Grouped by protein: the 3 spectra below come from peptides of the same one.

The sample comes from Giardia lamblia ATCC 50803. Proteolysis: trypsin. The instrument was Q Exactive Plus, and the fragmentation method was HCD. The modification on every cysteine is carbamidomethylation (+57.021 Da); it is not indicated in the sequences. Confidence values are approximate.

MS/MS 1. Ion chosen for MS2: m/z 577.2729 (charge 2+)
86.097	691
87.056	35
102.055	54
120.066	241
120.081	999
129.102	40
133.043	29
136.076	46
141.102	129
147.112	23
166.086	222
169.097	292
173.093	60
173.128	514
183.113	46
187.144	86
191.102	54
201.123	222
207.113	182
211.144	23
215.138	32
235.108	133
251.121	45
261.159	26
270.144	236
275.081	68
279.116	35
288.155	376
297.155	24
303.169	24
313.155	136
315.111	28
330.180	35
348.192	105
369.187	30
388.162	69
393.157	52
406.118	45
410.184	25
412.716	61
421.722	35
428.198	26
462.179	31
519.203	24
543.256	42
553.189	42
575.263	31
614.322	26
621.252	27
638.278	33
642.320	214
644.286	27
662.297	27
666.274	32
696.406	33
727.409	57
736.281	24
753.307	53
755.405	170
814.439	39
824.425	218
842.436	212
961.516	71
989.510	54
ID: SIFMNCLPAT
ID confidence: 0.99
Ion assignments:
mz,ion
120.066,y1 +T
191.102,y2 +A
288.155,y3 +P
201.123,b2 +SI
348.192,b3 +F
753.307,b6 +MNC
102.055,y1-H2O
173.093,y2-H2O
270.144,y3-H2O
543.256,y5-H2O
183.113,b2-H2O
330.180,b3-H2O
575.263,b5-H2O
736.281,b6-NH3
173.128,a2
141.102,int PA-CO
169.097,int PA
211.144,int LP
251.121,int FM-CO
261.159,int IF
275.081,int NC
279.116,int FM
388.162,int NCL
393.157,int FMN
406.118,int MNC
519.203,int MNCL
553.189,int FMNC
86.097,Imm-L/I
87.056,Imm-N
120.081,Imm-F
133.043,Imm-C(cam)

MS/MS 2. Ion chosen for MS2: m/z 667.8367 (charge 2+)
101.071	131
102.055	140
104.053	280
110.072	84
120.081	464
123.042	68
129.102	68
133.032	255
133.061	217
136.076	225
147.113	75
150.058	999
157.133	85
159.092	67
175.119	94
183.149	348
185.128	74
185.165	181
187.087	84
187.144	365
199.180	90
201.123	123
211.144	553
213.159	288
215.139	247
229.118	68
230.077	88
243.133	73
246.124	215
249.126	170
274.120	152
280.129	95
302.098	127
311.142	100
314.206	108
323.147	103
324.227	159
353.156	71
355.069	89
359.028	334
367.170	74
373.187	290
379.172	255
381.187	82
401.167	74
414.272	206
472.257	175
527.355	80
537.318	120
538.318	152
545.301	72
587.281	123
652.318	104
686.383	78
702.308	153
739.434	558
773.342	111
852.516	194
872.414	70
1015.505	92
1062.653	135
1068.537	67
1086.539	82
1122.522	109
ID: VLTPFQVDDAVM
ID confidence: 0.99
Ion assignments:
mz,ion
150.058,y1 +M
249.126,y2 +V
1122.522,y10
213.159,b2 +VL
314.206,b3 +T
686.383,b6 +PFQ
1015.505,b9 +VDD
1086.539,b10 +A
1068.537,b10-H2O
185.165,a2
302.098,int DDA
373.187,int PFQ
401.167,int VDDA
472.257,int PFQV
587.281,int PFQVD
702.308,int PFQVDD
101.071,Imm-Q
104.053,Imm-M
120.081,Imm-F

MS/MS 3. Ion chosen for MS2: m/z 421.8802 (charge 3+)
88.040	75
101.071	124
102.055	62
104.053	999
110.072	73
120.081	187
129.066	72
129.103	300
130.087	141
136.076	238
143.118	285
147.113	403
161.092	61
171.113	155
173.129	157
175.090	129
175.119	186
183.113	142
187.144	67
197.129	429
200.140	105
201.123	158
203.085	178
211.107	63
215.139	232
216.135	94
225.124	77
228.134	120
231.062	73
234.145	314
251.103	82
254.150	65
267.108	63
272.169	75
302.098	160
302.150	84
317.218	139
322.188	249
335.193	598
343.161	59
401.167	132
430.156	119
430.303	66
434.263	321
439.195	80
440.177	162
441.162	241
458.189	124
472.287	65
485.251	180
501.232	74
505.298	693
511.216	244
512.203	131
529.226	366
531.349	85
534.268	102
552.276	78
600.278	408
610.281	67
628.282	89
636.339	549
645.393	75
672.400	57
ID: QVDDAVMAVTSK
ID confidence: 0.99
Ion assignments:
mz,ion
147.113,y1 +K
234.145,y2 +S
335.193,y3 +T
434.263,y4 +V
505.298,y5 +A
636.339,y6 +M
228.134,b2 +QV
343.161,b3 +D
458.189,b4 +D
529.226,b5 +A
129.103,y1-H2O
130.087,y1-NH3
216.135,y2-H2O
211.107,b2-NH3
440.177,b4-H2O
441.162,b4-NH3
511.216,b5-H2O
512.203,b5-NH3
610.281,b6-H2O
101.071,a1
200.140,a2
501.232,a5
143.118,int AV-CO
171.113,int AV
173.129,int VT-CO
175.090,int MA-CO
183.113,int VT-H2O
201.123,int VT
203.085,int MA
231.062,int DD
302.098,int DDA
401.167,int VDDA
88.040,Imm-D
104.053,Imm-M

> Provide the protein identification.
ornithine carbamoyltransferase (GL50803_0010311, E2RTT6, Giardia intestinalis).

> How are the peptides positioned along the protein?
VLTPFQVDDAVM (258-269), QVDDAVMAVTSK (263-274), SIFMNCLPAT (276-285).

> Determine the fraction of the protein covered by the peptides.
27/327 residues (8%).